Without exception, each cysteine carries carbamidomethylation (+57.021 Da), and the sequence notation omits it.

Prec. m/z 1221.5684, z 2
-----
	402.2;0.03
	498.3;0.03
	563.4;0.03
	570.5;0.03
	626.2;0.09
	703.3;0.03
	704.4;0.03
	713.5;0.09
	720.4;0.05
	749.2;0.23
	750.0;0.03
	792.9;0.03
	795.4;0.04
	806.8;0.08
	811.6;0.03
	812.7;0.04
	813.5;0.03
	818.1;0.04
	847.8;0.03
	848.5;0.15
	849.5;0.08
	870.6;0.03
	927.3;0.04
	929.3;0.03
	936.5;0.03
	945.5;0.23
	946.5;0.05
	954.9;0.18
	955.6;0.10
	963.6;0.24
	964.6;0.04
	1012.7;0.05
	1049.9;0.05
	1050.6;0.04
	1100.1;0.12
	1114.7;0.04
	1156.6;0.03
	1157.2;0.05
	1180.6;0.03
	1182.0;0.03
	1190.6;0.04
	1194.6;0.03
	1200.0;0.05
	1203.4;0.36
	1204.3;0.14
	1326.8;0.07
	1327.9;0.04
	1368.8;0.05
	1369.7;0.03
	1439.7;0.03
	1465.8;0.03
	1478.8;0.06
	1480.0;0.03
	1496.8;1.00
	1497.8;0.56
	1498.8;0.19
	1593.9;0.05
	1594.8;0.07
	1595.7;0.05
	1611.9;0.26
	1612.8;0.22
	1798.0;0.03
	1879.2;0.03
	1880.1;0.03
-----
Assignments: y5 at 563.4; y7 at 848.5; y8 at 963.6; y11 at 1326.8; y12 at 1439.7; y12(2+) at 720.4; y13 at 1496.8; y13(2+) at 749.2; y14 at 1611.9; y16 at 1798.0; y20(2+) at 1100.1; y21(2+) at 1156.6; b9 at 945.5; y14-NH3 at 1594.8; b5-H2O at 498.3; b7-H2O at 713.5; y7 isotope at 849.5; y8 isotope at 964.6; y11 isotope at 1327.9; y13 isotope at 1497.8; y14-NH3 isotope at 1595.7; y14 isotope at 1612.8
Putative peptide: EITGDQSVN[Deamidated]GITYVDRETGEEK with an M+1 precursor
Assignment confidence: 0.90
Modifications: deamidation on N9
Intensity explained: 60%
Bond coverage: 10 of 21
Source protein: NADH dehydrogenase (ahpF, P42974)
Order not shown by the fragments: T3-Q6, S7-V8, T12-V14, R16-E17, T18-K22

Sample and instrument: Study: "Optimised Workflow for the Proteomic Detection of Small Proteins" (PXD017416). The sample comes from Bacillus subtilis subsp. subtilis str. 168. Experimental condition: strain: 168 trp+; material: cells (intracellular proteins); extract: Lys-C digest; method: LTQ Orbitrap Elite, CID. Which fragmentation method? CID. Fragment m/z values are accurate only to about 0.5.